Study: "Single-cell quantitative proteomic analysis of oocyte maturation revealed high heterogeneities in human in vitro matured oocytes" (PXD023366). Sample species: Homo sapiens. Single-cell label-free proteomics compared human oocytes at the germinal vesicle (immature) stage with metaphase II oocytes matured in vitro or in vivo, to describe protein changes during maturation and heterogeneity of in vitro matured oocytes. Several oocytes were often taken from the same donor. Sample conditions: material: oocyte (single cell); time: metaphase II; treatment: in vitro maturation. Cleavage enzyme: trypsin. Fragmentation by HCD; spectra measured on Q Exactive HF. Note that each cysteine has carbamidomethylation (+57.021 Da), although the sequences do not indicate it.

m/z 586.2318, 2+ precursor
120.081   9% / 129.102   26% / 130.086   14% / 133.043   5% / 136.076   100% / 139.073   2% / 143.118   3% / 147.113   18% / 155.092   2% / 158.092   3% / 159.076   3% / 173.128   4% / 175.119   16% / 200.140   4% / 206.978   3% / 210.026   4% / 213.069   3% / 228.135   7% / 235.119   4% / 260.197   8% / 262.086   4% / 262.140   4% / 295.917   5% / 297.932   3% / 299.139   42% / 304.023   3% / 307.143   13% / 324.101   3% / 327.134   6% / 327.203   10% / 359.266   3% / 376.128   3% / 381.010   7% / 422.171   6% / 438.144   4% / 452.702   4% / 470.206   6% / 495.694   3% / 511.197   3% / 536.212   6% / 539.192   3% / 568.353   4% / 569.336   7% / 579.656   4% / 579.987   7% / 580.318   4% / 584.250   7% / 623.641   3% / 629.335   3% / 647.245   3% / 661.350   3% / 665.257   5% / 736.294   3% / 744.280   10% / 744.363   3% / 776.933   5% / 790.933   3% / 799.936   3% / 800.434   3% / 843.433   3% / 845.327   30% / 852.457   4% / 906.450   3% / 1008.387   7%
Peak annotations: y1-18 129.102 | y1-17 130.086 | immonium C(cam) 133.043 | immonium Y 136.076 | y1 147.113 | int(TC) 262.086 | a2 299.139 | y2 307.143 | int(YC) 324.101 | b2 327.134 | int(TCN) 376.128 | int(CNY) 438.144 | y3 470.206 | y7-18^2 495.694 | int(YTCN) 539.192 | y4 584.250 | y5 744.280 | y6 845.327 | y7 1008.387
Leading candidate: YYTCNYCK
Confidence: very high
Could also be: none in contention
Chemical formula: C51H70N12O16S2
Monoisotopic mass: 1170.4474 Da
Precursor error: +1.4 ppm
Matched intensity: 60%
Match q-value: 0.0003
Protein: Zinc finger protein 840 (ZNF840P, A6NDX5)
Taxon: Homo sapiens
Observed mass: 1170.449 Da
Stretches of unproven order: none